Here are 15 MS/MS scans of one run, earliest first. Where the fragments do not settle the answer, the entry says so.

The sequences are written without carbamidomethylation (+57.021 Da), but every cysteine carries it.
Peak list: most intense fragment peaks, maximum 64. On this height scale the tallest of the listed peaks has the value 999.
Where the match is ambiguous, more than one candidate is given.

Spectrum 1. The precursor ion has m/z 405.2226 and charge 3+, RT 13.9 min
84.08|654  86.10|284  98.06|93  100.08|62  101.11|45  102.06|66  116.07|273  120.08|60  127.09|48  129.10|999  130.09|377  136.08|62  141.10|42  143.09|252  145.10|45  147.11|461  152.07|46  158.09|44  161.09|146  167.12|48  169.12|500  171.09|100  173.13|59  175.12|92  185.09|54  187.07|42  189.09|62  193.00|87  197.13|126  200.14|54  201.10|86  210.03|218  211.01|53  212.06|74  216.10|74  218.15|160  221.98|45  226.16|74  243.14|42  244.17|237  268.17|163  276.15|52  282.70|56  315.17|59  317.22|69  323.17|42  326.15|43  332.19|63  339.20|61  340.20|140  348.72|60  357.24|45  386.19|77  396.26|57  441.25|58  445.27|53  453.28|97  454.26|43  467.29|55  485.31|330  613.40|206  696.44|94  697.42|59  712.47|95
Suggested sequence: STTNNPNKLPK [98%]
Mods: none | Mass error: -0.2 ppm | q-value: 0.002 | Protein: Cell wall-associated serine protease PrtA (prtA, A0A0H2ZRA8)
Ions assigned:
84.08|654(K-NH3 immonium)  86.10|284(L/I immonium)  98.06|93(?)  100.08|62(?)  101.11|45(K immonium)  102.06|66(?)  116.07|273(?)  120.08|60(?)  127.09|48(?)  129.10|999(y1-H2O)  130.09|377(?)  136.08|62(?)  141.10|42(?)  143.09|252(?)  145.10|45(?)  147.11|461(y1)  152.07|46(?)  158.09|44(?)  161.09|146(a2)  167.12|48(?)  169.12|500(?)  171.09|100(?)  173.13|59(?)  175.12|92(?)  185.09|54(?)  187.07|42(?)  189.09|62(b2)  193.00|87(?)  197.13|126(?)  200.14|54(?)  201.10|86(?)  210.03|218(?)  211.01|53(?)  212.06|74(?)  216.10|74(?)  218.15|160(?)  221.98|45(?)  226.16|74(?)  243.14|42(?)  244.17|237(y2)  268.17|163(?)  276.15|52(?)  282.70|56(?)  315.17|59(?)  317.22|69(?)  323.17|42(?)  326.15|43(?)  332.19|63(?)  339.20|61(?)  340.20|140(?)  348.72|60(y6 2+)  357.24|45(y3)  386.19|77(?)  396.26|57(?)  441.25|58(?)  445.27|53(?)  453.28|97(?)  454.26|43(?)  467.29|55(?)  485.31|330(?)  613.40|206(?)  696.44|94(y6)  697.42|59(?)  712.47|95(?)

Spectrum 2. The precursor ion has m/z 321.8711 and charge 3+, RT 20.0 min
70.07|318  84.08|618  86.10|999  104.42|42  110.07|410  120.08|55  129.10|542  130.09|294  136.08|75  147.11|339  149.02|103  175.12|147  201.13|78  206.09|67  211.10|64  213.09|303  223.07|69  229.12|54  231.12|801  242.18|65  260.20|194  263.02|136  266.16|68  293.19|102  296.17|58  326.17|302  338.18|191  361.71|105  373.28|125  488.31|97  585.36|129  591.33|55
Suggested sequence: LKHPDILK [99%]
Mods: none | Mass error: +0.2 ppm | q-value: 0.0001 | Protein: 1,4-beta-N-acetylmuramidase, putative (lytC, A0A0H2ZNC0)
Ions assigned:
70.07|318(P immonium)  84.08|618(K-NH3 immonium)  86.10|999(L/I immonium)  104.42|42(?)  110.07|410(H immonium)  120.08|55(?)  129.10|542(y1-H2O)  130.09|294(y1-NH3)  136.08|75(?)  147.11|339(y1)  149.02|103(?)  175.12|147(?)  201.13|78(?)  206.09|67(?)  211.10|64(?)  213.09|303(PD internal)  223.07|69(?)  229.12|54(DI internal)  231.12|801(?)  242.18|65(b2)  260.20|194(y2)  263.02|136(?)  266.16|68(?)  293.19|102(y5 2+)  296.17|58(b5 2+)  326.17|302(PDI internal)  338.18|191(?)  361.71|105(y6 2+)  373.28|125(y3)  488.31|97(y4)  585.36|129(y5)  591.33|55(b5)

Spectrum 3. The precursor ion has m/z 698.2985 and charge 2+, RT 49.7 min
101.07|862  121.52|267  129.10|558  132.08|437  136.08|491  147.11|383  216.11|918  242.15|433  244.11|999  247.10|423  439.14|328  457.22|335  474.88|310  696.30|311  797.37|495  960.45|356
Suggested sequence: GWQYTSSEYM(+15.99)K [60%]
Ions assigned:
101.07|862(Q immonium)  121.52|267(?)  129.10|558(y1-H2O)  132.08|437(?)  136.08|491(Y immonium)  147.11|383(y1)  216.11|918(a2)  242.15|433(?)  244.11|999(b2)  247.10|423(?)  439.14|328(?)  457.22|335(?)  474.88|310(?)  696.30|311(?)  797.37|495(y7-CH4SO)  960.45|356(?)

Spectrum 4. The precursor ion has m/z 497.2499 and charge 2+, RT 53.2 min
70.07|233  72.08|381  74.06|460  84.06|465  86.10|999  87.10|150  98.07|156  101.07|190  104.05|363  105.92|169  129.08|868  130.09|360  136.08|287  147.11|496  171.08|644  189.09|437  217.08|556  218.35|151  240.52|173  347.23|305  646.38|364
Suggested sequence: TDMGELSIK [99%]
Mods: none | Mass error: +0.4 ppm | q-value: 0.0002 | Protein: Lysine--tRNA ligase (lysS, Q04LI2)
Ions assigned:
70.07|233(?)  72.08|381(?)  74.06|460(a1)  84.06|465(?)  86.10|999(L/I immonium)  87.10|150(?)  98.07|156(?)  101.07|190(?)  104.05|363(M immonium)  105.92|169(?)  129.08|868(?)  130.09|360(y1-NH3)  136.08|287(?)  147.11|496(y1)  171.08|644(?)  189.09|437(a2)  217.08|556(b2)  218.35|151(?)  240.52|173(?)  347.23|305(y3)  646.38|364(y6)

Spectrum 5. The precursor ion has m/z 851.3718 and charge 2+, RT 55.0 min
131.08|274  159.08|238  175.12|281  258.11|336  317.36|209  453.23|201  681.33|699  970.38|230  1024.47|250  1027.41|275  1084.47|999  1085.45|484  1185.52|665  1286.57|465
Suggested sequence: SAQETTGGSSDVEFMR [90%]
Mods: none | Mass error: -1.3 ppm | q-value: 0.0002 | Protein: endopeptidase La (SPD_1765, A0A0H2ZNY4)
Ions assigned:
131.08|274(a2)  159.08|238(b2)  175.12|281(y1)  258.11|336(QE internal)  317.36|209(?)  453.23|201(y3)  681.33|699(y5)  970.38|230(?)  1024.47|250(?)  1027.41|275(?)  1084.47|999(y10)  1085.45|484(?)  1185.52|665(y11)  1286.57|465(y12)

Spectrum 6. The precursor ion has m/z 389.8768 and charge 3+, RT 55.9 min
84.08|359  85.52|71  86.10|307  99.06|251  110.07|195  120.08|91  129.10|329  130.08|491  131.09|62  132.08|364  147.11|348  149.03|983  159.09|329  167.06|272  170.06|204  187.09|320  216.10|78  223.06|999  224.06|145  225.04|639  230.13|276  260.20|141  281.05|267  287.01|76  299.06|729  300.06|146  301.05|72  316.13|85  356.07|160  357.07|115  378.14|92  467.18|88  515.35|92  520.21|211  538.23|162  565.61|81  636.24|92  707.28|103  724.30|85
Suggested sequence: AWEEHAAILK [90%]
Mods: none | Mass error: +0.1 ppm | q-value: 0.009 | Protein: Aminopeptidase PepS (pepS, A0A0H2ZQA9)
Ions assigned:
84.08|359(K-NH3 immonium)  85.52|71(?)  86.10|307(L/I immonium)  99.06|251(?)  110.07|195(H immonium)  120.08|91(?)  129.10|329(y1-H2O)  130.08|491(?)  131.09|62(?)  132.08|364(?)  147.11|348(y1)  149.03|983(?)  159.09|329(W immonium)  167.06|272(?)  170.06|204(?)  187.09|320(?)  216.10|78(?)  223.06|999(?)  224.06|145(?)  225.04|639(?)  230.13|276(a2)  260.20|141(y2)  281.05|267(?)  287.01|76(?)  299.06|729(?)  300.06|146(?)  301.05|72(?)  316.13|85(?)  356.07|160(?)  357.07|115(?)  378.14|92(?)  467.18|88(?)  515.35|92(y5)  520.21|211(?)  538.23|162(?)  565.61|81(?)  636.24|92(?)  707.28|103(?)  724.30|85(b6)

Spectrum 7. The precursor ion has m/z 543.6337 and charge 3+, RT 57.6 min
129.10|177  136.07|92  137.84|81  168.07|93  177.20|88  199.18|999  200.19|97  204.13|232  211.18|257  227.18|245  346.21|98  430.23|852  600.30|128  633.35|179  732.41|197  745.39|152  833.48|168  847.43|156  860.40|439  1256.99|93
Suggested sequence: IISGDNPVTVSSIAQK [45%]; IISGDNPVTVSSLAQK [45%]
The sequence fits with Ile and with Leu.
Ions assigned for the leading candidate:
129.10|177(y1-H2O)  136.07|92(?)  137.84|81(?)  168.07|93(?)  177.20|88(?)  199.18|999(a2)  200.19|97(?)  204.13|232(?)  211.18|257(?)  227.18|245(b2)  346.21|98(y3)  430.23|852(?)  600.30|128(b6)  633.35|179(y6)  732.41|197(y7)  745.39|152(?)  833.48|168(y8)  847.43|156(?)  860.40|439(?)  1256.99|93(?)

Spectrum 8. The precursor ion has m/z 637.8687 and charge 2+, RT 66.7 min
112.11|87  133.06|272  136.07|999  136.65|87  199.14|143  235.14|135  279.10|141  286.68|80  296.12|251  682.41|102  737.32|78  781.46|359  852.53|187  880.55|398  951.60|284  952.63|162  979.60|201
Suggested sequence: ILRPAMVVVYN [99%]
Mods: none | Mass error: +0.9 ppm | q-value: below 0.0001 | Protein: Protein GrpE (grpE, Q04LY1)
Ions assigned:
112.11|87(?)  133.06|272(y1)  136.07|999(Y immonium)  136.65|87(?)  199.14|143(VV internal)  235.14|135(?)  279.10|141(y2-NH3)  286.68|80(?)  296.12|251(y2)  682.41|102(b6)  737.32|78(?)  781.46|359(b7)  852.53|187(?)  880.55|398(b8)  951.60|284(?)  952.63|162(?)  979.60|201(b9)

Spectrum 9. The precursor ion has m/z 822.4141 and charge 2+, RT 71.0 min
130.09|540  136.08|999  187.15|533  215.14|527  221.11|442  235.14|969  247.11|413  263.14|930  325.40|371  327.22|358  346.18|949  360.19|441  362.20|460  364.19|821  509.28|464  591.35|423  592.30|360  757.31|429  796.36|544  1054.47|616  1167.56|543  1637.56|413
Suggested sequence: VYTLIEEGETFGASK [90%]
Mods: none | Mass error: +2.8 ppm | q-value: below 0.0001 | Protein: Oligoendopeptidase F, putative (SPD_1571, A0A0H2ZPT7)
Ions assigned:
130.09|540(y1-NH3)  136.08|999(Y immonium)  187.15|533(TL-CO internal)  215.14|527(TL internal)  221.11|442(?)  235.14|969(a2)  247.11|413(?)  263.14|930(b2)  325.40|371(?)  327.22|358(?)  346.18|949(b3-H2O)  360.19|441(?)  362.20|460(y4)  364.19|821(b3)  509.28|464(y5)  591.35|423(?)  592.30|360(y6-H2O)  757.31|429(?)  796.36|544(?)  1054.47|616(y10)  1167.56|543(y11)  1637.56|413(?)

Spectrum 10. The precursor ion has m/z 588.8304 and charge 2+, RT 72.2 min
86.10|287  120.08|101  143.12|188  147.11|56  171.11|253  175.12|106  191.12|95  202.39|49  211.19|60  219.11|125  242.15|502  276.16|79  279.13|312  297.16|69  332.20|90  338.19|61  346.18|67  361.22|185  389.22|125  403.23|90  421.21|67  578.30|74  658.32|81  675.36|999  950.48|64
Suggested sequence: AVAFIPGAAFGR [99%]
Mods: none | Mass error: +1.0 ppm | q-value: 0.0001 | Protein: Aminotransferase (araT, A0A0H2ZP06)
Ions assigned:
86.10|287(L/I immonium)  120.08|101(F immonium)  143.12|188(a2)  147.11|56(?)  171.11|253(b2)  175.12|106(y1)  191.12|95(AF-CO internal)  202.39|49(?)  211.19|60(?)  219.11|125(AF internal)  242.15|502(b3)  276.16|79(?)  279.13|312(?)  297.16|69(PGAA internal)  332.20|90(AFI internal)  338.19|61(y7 2+)  346.18|67(?)  361.22|185(a4)  389.22|125(b4)  403.23|90(?)  421.21|67(?)  578.30|74(y6)  658.32|81(?)  675.36|999(y7)  950.48|64(?)

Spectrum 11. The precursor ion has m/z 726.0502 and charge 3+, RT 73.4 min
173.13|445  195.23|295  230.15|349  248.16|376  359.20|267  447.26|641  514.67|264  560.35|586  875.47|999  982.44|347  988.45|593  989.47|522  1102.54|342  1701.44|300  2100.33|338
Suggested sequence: TKEQVESGEITVDSILAQTK [90%]
Mods: none | Mass error: +0.8 ppm | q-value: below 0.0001 | Protein: Exported hydrophilic protein (SP_1410, A0A0H2UQV1)
Ions assigned:
173.13|445(?)  195.23|295(?)  230.15|349(b2)  248.16|376(y2)  359.20|267(b3)  447.26|641(y4)  514.67|264(?)  560.35|586(y5)  875.47|999(y8)  982.44|347(?)  988.45|593(b9)  989.47|522(?)  1102.54|342(?)  1701.44|300(?)  2100.33|338(?)

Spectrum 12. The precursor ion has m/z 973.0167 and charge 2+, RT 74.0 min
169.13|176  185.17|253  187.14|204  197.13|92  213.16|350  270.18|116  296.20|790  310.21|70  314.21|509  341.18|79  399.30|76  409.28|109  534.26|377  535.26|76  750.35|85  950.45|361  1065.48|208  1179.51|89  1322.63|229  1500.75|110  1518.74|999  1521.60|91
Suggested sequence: IVTIPVGSIDSLTDSSQGR [90%]
Mods: none | Mass error: +1.3 ppm | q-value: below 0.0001 | Protein: UDP-N-acetylglucosamine--peptide N-acetylglucosaminyltransferase GtfA subunit (gtfA, A0A0H2URG7)
Ions assigned:
169.13|176(PV-CO internal)  185.17|253(a2)  187.14|204(?)  197.13|92(PV internal)  213.16|350(b2)  270.18|116(?)  296.20|790(b3-H2O)  310.21|70(?)  314.21|509(b3)  341.18|79(PVGS internal)  399.30|76(?)  409.28|109(b4-H2O)  534.26|377(y5)  535.26|76(?)  750.35|85(?)  950.45|361(y9)  1065.48|208(y10)  1179.51|89(?)  1322.63|229(y13)  1500.75|110(?)  1518.74|999(y15)  1521.60|91(?)

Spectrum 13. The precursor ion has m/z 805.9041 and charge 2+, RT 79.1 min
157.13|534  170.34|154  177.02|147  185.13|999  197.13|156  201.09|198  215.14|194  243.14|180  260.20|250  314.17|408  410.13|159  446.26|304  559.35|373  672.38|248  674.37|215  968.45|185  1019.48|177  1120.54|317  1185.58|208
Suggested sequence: LAELTDFM(+15.99)DLGELK [90%]
Mods: oxidation on M8 | Mass error: +1.7 ppm | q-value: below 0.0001 | Protein: Ribosomal protein L11 methyltransferase (prmA, Q97P62)
Ions assigned:
157.13|534(a2)  170.34|154(?)  177.02|147(?)  185.13|999(b2)  197.13|156(LT-H2O internal)  201.09|198(AE internal)  215.14|194(LT internal)  243.14|180(EL internal)  260.20|250(y2)  314.17|408(b3)  410.13|159(?)  446.26|304(y4)  559.35|373(y5)  672.38|248(?)  674.37|215(y6)  968.45|185(?)  1019.48|177(?)  1120.54|317(?)  1185.58|208(?)

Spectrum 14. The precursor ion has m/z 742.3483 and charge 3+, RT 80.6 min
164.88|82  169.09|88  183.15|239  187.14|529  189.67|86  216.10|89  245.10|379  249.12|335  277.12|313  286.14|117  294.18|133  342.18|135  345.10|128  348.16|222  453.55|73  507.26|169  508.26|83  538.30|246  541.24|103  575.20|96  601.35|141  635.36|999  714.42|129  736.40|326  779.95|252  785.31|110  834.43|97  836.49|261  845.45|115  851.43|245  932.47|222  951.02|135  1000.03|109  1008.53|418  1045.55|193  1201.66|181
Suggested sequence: FEAPISQDEDELDTPPFFK [90%]
Mods: none | Mass error: +0.8 ppm | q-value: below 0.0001 | Protein: Cell division protein FtsZ (ftsZ, A0A0H2ZNE0)
Ions assigned:
164.88|82(?)  169.09|88(?)  183.15|239(?)  187.14|529(?)  189.67|86(?)  216.10|89(?)  245.10|379(?)  249.12|335(a2)  277.12|313(b2)  286.14|117(?)  294.18|133(y2)  342.18|135(?)  345.10|128(?)  348.16|222(b3)  453.55|73(?)  507.26|169(?)  508.26|83(?)  538.30|246(y4)  541.24|103(?)  575.20|96(?)  601.35|141(?)  635.36|999(y5)  714.42|129(?)  736.40|326(y6)  779.95|252(?)  785.31|110(?)  834.43|97(?)  836.49|261(?)  845.45|115(?)  851.43|245(y7)  932.47|222(?)  951.02|135(?)  1000.03|109(?)  1008.53|418(?)  1045.55|193(?)  1201.66|181(?)

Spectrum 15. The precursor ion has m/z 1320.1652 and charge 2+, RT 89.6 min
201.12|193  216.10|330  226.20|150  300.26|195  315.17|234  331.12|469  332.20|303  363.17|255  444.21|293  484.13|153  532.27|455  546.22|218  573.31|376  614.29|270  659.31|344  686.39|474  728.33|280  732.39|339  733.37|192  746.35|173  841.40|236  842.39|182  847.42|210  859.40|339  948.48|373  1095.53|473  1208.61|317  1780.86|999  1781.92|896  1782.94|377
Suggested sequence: TVSQDTNIPIYAQIFTDSIAEQGK [90%]
Mods: none | Mass error: +1.2 ppm | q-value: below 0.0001 | Protein: Manganese ABC transporter substrate-binding lipoprotein PsaA (psaA, P0A4G2)
Ions assigned:
201.12|193(b2)  216.10|330(?)  226.20|150(?)  300.26|195(?)  315.17|234(y3-NH3)  331.12|469(SQD internal)  332.20|303(y3)  363.17|255(YAQ internal)  444.21|293(y4-NH3)  484.13|153(?)  532.27|455(y5)  546.22|218(?)  573.31|376(?)  614.29|270(?)  659.31|344(?)  686.39|474(PIYAQI internal)  728.33|280(b7-H2O)  732.39|339(y7)  733.37|192(?)  746.35|173(?)  841.40|236(b8-H2O)  842.39|182(b8-NH3)  847.42|210(y8)  859.40|339(b8)  948.48|373(y9)  1095.53|473(y10)  1208.61|317(y11)  1780.86|999(?)  1781.92|896(?)  1782.94|377(?)

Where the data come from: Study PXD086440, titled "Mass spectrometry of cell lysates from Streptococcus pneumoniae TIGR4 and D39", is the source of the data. The study's record names Streptococcus pneumoniae TIGR4 and Streptococcus pneumoniae D39. Experimental condition: strain: TIGR4; genotype: wild type; material: cell lysate; extract: size-exclusion fractions 4-5, >10 kDa, SDS-PAGE band. Protease for the digest: trypsin. Instrument: Q Exactive HF.